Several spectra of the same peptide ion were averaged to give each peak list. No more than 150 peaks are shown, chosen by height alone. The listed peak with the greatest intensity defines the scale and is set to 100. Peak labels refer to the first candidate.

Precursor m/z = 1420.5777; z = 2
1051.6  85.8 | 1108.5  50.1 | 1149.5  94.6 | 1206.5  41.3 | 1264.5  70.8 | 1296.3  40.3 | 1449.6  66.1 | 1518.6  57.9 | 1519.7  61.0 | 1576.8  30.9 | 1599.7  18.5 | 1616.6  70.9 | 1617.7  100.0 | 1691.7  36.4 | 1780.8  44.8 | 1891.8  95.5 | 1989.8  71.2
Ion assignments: 1149.5 = y9, 1264.5 = y10 +D, 1449.6 = y12 +GQ, 1616.6 = y13 +S(+79.97), 1691.7 = b15, 1051.6 = y9-98, 1518.6 = y13-98, 1599.7 = y13-17, 1617.7 = y14-98, 1780.8 = y15-98, 1989.8 = y16-17, 1108.5 = b10-17, 1206.5 = b11-18, 1519.7 = y13-98+i
Sequences that fit:
1. C(+57.02)GSTVITDQYVS(+79.97)GQDNS(+79.97)EHVVQEK 80%

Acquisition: Source species: Plasmodium falciparum. Fragmentation method: CID. The fragment scans are low resolution (about ±0.5 m/z).